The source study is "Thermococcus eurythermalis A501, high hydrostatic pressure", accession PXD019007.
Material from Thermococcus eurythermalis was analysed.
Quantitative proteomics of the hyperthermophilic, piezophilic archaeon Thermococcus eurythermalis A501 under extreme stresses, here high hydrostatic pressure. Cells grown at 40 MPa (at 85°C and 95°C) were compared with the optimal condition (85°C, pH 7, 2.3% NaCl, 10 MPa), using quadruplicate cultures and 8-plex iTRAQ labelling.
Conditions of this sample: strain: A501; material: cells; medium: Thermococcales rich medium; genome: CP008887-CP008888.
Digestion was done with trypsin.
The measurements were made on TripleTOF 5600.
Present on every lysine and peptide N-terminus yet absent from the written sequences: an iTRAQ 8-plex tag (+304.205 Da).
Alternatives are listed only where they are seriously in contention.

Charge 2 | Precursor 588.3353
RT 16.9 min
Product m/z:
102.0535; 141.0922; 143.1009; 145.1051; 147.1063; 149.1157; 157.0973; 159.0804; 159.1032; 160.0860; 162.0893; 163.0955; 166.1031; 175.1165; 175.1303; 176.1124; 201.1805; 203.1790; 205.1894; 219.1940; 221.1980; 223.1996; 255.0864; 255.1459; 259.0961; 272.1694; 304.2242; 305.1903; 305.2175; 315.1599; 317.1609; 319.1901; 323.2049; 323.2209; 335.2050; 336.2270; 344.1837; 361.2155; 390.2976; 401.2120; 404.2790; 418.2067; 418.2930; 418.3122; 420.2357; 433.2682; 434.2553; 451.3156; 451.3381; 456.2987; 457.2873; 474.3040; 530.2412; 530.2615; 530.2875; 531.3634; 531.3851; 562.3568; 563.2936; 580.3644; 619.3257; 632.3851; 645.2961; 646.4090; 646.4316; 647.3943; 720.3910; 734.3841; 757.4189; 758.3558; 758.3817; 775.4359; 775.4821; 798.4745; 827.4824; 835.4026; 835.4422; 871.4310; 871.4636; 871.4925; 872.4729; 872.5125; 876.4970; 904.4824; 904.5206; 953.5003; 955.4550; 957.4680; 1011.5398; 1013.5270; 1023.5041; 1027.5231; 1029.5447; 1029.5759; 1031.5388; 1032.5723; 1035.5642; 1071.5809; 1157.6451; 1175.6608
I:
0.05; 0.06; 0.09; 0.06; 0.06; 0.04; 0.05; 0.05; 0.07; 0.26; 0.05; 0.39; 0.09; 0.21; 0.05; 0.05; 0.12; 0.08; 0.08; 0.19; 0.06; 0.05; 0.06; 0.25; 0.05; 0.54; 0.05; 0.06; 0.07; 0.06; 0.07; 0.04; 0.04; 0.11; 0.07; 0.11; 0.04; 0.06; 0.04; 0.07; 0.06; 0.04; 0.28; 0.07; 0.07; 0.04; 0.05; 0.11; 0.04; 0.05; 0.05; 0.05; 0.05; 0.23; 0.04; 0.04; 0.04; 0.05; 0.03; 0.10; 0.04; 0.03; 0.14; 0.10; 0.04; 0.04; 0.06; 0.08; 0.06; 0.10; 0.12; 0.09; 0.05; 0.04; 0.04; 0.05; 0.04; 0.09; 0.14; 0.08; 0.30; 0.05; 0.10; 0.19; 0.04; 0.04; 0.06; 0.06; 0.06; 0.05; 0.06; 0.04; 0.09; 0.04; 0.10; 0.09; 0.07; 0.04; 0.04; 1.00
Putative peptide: LIDEEPR
Conf.: high
Competing matches: none
Error: +5.1 ppm
Bond coverage: 6 of 6
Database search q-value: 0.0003
From protein: Methylmalonyl-CoA epimerase (TEU_10390, A0A097QW62)
Residues: 99-105
Fragment matches:
ion	m/z
y1	175.1165
y2	272.1694
y3	401.2120
y4	530.2615
y5	645.2961
y6	758.3558
b1	418.2930
b2	531.3851
b3	646.4090
b4	775.4359
b5	904.4824
y2-NH3	255.1459
b4-H2O	757.4189
a1	390.2976
imm. E	102.0535